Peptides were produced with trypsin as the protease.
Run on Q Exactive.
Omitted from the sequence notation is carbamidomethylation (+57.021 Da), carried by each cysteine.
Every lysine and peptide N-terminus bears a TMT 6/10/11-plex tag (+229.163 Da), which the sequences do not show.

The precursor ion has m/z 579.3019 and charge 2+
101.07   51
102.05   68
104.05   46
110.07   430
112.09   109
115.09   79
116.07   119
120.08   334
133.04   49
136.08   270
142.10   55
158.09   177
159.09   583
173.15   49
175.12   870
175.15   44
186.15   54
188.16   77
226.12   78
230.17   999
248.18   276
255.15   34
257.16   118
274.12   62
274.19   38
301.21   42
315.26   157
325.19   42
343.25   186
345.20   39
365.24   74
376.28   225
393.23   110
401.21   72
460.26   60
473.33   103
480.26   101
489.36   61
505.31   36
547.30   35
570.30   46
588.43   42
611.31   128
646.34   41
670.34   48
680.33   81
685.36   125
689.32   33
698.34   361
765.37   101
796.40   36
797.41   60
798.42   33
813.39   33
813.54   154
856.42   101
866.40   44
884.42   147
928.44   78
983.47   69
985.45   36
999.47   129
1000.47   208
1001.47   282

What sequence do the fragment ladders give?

In neutral form, the 2+ precursor at m/z 579.3019 has a mass of 1156.589 Da.

y-ion ladder, read starting at the C-terminus, from H2O plus a proton (19.018):
y1 175.12: +156.10 = R
y2 274.19: +99.07 = V
y3 460.26: +186.07 = W
y4 547.30: +87.04 = S
y6 765.37: +218.07 = a gap that fits A + M(+15.99), or M + S (order open)
Final y -> MH+: 392.23 = Y with the terminal +229.16

From a start of one proton (1.007), the b ions read from the N-terminal end:
b1 393.23: +392.22 = Y with the terminal +229.16
b3 611.31: +218.08 = a gap that fits A + M(+15.99), or M + S (order open)
b4 698.34: +87.03 = S
b5 884.42: +186.08 = W
Spacing between the final b ion and MH+ minus water: 255.17 = a gap that fits R + V (order open)

These steps get as far as Y<gap 218.08>SWVR, leaving the gaps open.

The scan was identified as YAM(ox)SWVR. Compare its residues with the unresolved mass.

218.08 = AM(ox) (calculated 218.073)
Calculated mass 1156.590 Da; observed 1156.589 Da.

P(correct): 0.99
Peak labels: y1 = 175.12; y2 = 274.19; y3 = 460.26; y4 = 547.30; y6 = 765.37; b1 = 393.23; b3 = 611.31; b4 = 698.34; b5 = 884.42; y1-NH3 = 158.09; y2-NH3 = 257.16; b4-H2O = 680.33; b5-H2O = 866.40; a1 = 365.24; a4 = 670.34; a5 = 856.42; p-H2O 2+ = 570.30; imm(M) = 104.05; imm(R-NH3) = 112.09; imm(Y) = 136.08; imm(W) = 159.09; tag ion = 230.17